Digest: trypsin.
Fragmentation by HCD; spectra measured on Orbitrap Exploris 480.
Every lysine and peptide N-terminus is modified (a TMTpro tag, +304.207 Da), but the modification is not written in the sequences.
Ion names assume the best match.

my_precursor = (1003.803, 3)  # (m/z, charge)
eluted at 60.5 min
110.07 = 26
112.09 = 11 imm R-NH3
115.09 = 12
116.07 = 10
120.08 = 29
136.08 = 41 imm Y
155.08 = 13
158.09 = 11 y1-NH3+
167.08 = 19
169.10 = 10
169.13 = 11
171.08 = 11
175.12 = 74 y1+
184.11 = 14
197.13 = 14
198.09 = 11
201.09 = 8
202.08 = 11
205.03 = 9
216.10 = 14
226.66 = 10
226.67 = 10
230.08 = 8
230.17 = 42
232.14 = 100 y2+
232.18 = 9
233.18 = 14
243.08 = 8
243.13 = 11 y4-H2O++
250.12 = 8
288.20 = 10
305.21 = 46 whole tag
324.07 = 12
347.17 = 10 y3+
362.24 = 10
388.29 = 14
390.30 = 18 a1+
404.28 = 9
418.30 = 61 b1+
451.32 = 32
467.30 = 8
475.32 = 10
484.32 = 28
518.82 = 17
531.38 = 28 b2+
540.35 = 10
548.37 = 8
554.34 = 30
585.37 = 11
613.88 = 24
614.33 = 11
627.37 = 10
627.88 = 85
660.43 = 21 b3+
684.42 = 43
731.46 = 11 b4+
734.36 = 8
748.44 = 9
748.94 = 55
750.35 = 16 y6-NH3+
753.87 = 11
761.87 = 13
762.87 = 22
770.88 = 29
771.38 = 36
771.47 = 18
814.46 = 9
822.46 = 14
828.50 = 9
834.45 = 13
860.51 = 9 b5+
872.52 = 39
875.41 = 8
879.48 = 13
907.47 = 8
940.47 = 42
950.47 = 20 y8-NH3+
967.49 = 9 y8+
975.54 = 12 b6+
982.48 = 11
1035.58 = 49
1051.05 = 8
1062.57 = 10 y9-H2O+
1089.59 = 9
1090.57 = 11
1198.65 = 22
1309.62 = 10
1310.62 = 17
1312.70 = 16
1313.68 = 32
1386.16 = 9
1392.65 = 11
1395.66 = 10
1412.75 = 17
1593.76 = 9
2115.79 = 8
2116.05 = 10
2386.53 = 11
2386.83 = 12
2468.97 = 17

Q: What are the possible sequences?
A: LIEAEDNM[+15.9949]NCQM[+15.9949]SNITVTYRDGR (confidence 99%)

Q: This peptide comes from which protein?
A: Small nuclear ribonucleoprotein Sm D3 (SNRPD3, P62318), residues 32 to 54.

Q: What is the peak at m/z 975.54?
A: m/z 975.54 is b6+: the first 6 residues (LIEAED), charge 1+.